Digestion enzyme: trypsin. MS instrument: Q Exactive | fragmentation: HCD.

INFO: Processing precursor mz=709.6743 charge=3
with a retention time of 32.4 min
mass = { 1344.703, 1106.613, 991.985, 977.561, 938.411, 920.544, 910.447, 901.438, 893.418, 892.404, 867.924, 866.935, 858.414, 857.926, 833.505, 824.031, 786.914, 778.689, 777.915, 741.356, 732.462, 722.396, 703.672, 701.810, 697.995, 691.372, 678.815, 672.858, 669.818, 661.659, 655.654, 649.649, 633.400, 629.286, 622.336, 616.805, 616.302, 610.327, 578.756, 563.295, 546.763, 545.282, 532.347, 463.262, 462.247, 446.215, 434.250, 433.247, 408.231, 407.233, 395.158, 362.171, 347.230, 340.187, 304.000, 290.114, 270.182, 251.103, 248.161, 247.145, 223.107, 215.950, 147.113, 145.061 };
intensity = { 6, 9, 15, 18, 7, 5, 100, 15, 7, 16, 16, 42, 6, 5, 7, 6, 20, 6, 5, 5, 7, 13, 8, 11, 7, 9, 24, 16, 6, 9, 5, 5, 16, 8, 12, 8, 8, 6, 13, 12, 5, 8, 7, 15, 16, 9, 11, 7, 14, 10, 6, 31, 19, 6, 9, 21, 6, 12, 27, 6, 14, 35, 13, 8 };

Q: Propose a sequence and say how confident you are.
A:
1) GSYSC[+57.0215]EVTHEGSTVTK[+57.0215]TVK (confidence 90%)

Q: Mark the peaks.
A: 147.113 y1; 347.230 y3; 532.347 y4; 633.400 y5; 732.462 y6; 833.505 y7; 920.544 y8; 977.561 y9; 1106.613 y10; 622.336 y11++; 1344.703 y12; 672.858 y12++; 722.396 y13++; 786.914 y14++; 866.935 y15++; 910.447 y16++; 991.985 y17++; 661.659 y17+++; 145.061 b2; 395.158 b4; 777.915 y14-H2O++; 857.926 y15-H2O++; 858.414 y15-NH3++; 901.438 y16-H2O++; 290.114 b3-H2O; 703.672 parent-H2O+++; 223.107 int SY-CO; 251.103 int SY